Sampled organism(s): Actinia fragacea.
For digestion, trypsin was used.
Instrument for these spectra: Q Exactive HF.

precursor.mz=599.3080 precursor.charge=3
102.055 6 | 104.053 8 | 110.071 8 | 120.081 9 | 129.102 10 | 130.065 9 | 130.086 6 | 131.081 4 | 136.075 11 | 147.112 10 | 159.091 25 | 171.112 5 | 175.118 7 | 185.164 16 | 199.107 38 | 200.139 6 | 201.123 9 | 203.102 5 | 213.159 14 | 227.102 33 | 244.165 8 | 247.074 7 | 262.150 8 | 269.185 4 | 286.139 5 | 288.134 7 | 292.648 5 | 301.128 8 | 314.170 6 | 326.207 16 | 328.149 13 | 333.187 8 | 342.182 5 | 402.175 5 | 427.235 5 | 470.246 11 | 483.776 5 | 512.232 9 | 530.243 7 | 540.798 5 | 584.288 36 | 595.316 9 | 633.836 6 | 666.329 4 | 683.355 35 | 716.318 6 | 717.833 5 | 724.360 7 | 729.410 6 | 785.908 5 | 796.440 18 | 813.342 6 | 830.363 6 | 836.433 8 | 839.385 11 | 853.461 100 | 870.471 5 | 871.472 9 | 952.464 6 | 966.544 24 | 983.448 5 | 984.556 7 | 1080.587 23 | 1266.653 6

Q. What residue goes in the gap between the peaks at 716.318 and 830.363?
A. Observed difference: 114.045. Matching residue: asparagine (N). Residue mass: 114.043.

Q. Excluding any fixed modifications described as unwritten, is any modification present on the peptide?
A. No modification to report.

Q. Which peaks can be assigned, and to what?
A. Imm-E 102.055 | Imm-H 110.071 | Imm-W 159.091 | int IG 171.112 | y1 175.118 | int LV-28 185.164 | a2 199.107 | int TT 203.102 | int LV 213.159 | b2 227.102 | y2 262.150 | int TW 288.134 | y5^2+ 292.648 | int WN 301.128 | b3 328.149 | y3 333.187 | y6^2+ 342.182 | int TWN 402.175 | y8^2+ 427.235 | y4 470.246 | y9^2+ 483.776 | b5-18 512.232 | b5 530.243 | y10^2+ 540.798 | y5 584.288 | y11^2+ 633.836 | y6-17 666.329 | y6 683.355 | b6 716.318 | y7 796.440 | b7-17 813.342 | b7 830.363 | y8-17 836.433 | y8 853.461 | y9 966.544 | b9-17 983.448 | y10 1080.587

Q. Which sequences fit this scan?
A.
* PETTTWNIGLVNHASR [0.99]

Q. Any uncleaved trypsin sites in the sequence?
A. Missed cleavages: none.

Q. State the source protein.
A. Fascin (LOC116297236, A0A6P8I187, Actinia tenebrosa), residues 2 to 17.

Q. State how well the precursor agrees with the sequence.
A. Calculated m/z 599.3077 implies an error of +0.5 ppm.